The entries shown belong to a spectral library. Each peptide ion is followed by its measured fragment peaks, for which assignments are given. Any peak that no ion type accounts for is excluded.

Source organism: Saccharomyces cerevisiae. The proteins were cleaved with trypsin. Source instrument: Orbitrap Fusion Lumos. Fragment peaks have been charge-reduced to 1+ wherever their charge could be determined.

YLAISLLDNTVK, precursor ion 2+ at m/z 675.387
pk 201.123 0.36 = internal-IS
pk 249.159 0.84 = a2
pk 277.154 0.74 = b2
pk 348.191 0.54 = b3
pk 461.273 0.16 = b4
pk 576.299 0.23 = y5
pk 689.383 0.23 = y6
pk 802.465 0.34 = y7
pk 889.498 0.87 = b8
pk 1002.586 0.39 = y9
pk 1073.619 1.00 = y10
Assignment confidence: 0.99

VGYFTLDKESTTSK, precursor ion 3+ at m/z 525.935
pk 193.097 0.29 = internal-GY-CO
pk 221.092 0.14 = internal-GY
pk 234.145 0.20 = y2
pk 244.129 0.13 = internal-DK
pk 249.124 0.11 = internal-FT
pk 523.273 0.21 = y5
pk 652.315 0.23 = y6
pk 780.412 0.27 = y7
pk 895.438 0.69 = y8
pk 1008.524 0.60 = y9
pk 1091.557 0.10 = y10-H2O
pk 1109.570 0.39 = y10
pk 1238.628 0.15 = y11-H2O
pk 1256.640 0.49 = y11
pk 1419.703 0.18 = y12
pk 1458.713 0.18 = y13-H2O
pk 1476.725 1.00 = y13
Assignment confidence: 0.99